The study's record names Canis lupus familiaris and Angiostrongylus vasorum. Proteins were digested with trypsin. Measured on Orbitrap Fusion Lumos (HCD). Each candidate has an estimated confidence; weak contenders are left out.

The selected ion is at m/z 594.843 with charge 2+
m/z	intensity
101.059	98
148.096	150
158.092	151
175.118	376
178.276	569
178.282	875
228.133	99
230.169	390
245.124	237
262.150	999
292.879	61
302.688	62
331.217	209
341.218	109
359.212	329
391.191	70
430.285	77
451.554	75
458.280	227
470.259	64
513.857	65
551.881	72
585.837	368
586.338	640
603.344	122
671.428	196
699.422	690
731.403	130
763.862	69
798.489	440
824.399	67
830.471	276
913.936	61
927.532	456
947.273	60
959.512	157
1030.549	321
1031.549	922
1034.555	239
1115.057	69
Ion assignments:
mz,ion
175.118,y1
262.150,y2
391.191,y3
603.344,y5
731.403,y6
830.471,y7
359.212,b1
458.280,b2
586.338,b3
699.422,b4
798.489,b5
927.532,b6
158.092,y1-NH3
245.124,y2-NH3
331.217,a1
430.285,a2
671.428,a4
585.837,precursor-H2O++
228.133,int VQ
341.218,int VQL
470.259,int QLVE
230.169,tag ion
Peptide matches:
#1 (tmt)-EVQLVESR [99%]
PTMs: a TMT 6/10/11-plex tag on the N-terminus; Matched intensity: 63%; Bonds covered: 7 of 7; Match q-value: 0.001; Protein: Ig-like domain-containing protein (A0A8C0S706); Position in protein: 30-37; Neutral mass: 1187.671 Da; Termini: one end was not made by the enzyme; Order not shown by the fragments: none